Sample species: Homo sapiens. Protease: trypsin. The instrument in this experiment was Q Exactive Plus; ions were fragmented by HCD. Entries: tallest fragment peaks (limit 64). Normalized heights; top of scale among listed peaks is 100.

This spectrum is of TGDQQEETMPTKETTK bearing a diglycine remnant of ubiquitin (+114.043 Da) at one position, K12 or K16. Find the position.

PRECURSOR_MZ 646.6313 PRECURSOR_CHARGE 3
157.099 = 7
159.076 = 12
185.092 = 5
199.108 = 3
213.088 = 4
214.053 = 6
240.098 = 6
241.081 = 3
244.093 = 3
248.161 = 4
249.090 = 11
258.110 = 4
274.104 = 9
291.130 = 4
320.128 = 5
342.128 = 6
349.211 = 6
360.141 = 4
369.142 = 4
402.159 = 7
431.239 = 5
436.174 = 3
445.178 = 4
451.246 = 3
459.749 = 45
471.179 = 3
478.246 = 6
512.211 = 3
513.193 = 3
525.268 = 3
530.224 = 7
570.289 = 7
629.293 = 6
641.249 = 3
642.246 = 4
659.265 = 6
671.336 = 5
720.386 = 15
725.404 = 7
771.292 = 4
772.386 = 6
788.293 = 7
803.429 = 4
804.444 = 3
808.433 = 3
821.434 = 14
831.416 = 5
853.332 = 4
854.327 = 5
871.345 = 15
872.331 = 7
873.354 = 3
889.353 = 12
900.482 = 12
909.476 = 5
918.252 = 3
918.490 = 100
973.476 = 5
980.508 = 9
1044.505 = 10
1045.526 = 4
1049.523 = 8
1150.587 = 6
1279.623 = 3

Putting the modification on K12 matches y2 at 248.161, y3 at 349.211 and y4 at 478.246; putting it on K16 does not. The modified residue is K12: TGDQQEETMPTK(+114.04)ETTK.

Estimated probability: 99%
What each peak is:
159.076,b2
199.108,internal PT
240.098,internal QE-18
244.093,internal DQ
248.161,y2
258.110,internal QE
274.104,b3
342.128,internal EET-18
349.211,y3
360.141,internal EET
402.159,b4
459.749,y7(2+)
478.246,y4
512.211,b5-18
513.193,b5-17
525.268,y8(2+)
530.224,b5
570.289,internal PTK(+114.04)E
641.249,b6-18
642.246,b6-17
659.265,b6
671.336,internal PTK(+114.04)ET
720.386,y5
771.292,b7-17
772.386,internal PTK(+114.04)ETT
788.293,b7
803.429,y6-18
821.434,y6
871.345,b8-18
872.331,b8-17
889.353,b8
900.482,y7-18
918.490,y7
1049.523,y8
1150.587,y9
1279.623,y10